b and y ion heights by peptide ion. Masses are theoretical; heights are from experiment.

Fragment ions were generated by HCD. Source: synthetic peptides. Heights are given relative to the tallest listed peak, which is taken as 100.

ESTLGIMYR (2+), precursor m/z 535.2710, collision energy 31
175.12 (27) y1 | 217.08 (6) b2
291.66 (1) y4²⁺ | 318.13 (6) b3
338.18 (10) y2 | 376.71 (1) y6²⁺
431.21 (1) b4 | 469.22 (37) y3
470.75 (3) y8²⁺ | 488.24 (1) b5
582.31 (18) y4 | 639.33 (100) y5
732.36 (1) b7 | 752.41 (20) y6
853.46 (13) y7 | 940.49 (6) y8

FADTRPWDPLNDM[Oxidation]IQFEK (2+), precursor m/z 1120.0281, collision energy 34
147.11 (27) y1 | 219.11 (8) b2
276.16 (11) y2 | 423.22 (17) y3
551.28 (11) y4 | 591.29 (16) b5
657.32 (9) b11²⁺ | 714.83 (7) b12²⁺
788.35 (9) b13²⁺ | 874.42 (10) b7
989.45 (100) b8 | 1199.58 (9) b10
1250.61 (8) y10 | 1313.63 (9) b11
1428.65 (15) b12

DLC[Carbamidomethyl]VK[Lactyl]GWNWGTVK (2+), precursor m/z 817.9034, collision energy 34
147.11 (55) y1 | 229.12 (44) b2
246.18 (16) y2 | 347.23 (9) y3
404.25 (35) y4 | 574.30 (10) y9²⁺
590.33 (42) y5 | 704.37 (33) y6
890.45 (23) y7 | 947.47 (100) y8
1147.59 (70) y9 | 1246.66 (40) y10

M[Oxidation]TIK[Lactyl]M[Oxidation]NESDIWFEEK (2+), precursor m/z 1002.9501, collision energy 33
147.11 (49) y1 | 249.09 (100) b2
276.16 (49) y2 | 362.17 (62) b3
405.20 (29) y3 | 552.27 (91) y4
738.35 (83) y5 | 851.43 (50) y6
1053.49 (51) y8 | 1296.57 (35) y10
1443.61 (24) y11

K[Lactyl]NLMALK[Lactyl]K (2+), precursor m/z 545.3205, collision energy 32
147.11 (95) y1 | 315.17 (100) b2
347.23 (74) y2 | 388.24 (6) y6²⁺
428.25 (52) b3 | 472.27 (2) b7²⁺
531.35 (60) y4 | 559.29 (4) b4
630.33 (7) b5 | 662.39 (63) y5
743.41 (5) b6 | 775.47 (62) y6
889.52 (39) y7 | 943.53 (1) b7

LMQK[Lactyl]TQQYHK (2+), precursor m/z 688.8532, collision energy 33
147.11 (20) y1 | 245.13 (18) b2
284.17 (38) y2 | 373.19 (18) b3
447.24 (25) y3 | 566.79 (24) y8²⁺
573.31 (13) b4 | 575.29 (16) y4
632.31 (27) y9²⁺ | 703.35 (22) y5
804.40 (100) y6 | 1004.52 (84) y7
1093.53 (5) b8 | 1132.57 (56) y8
1230.59 (5) b9 | 1263.61 (12) y9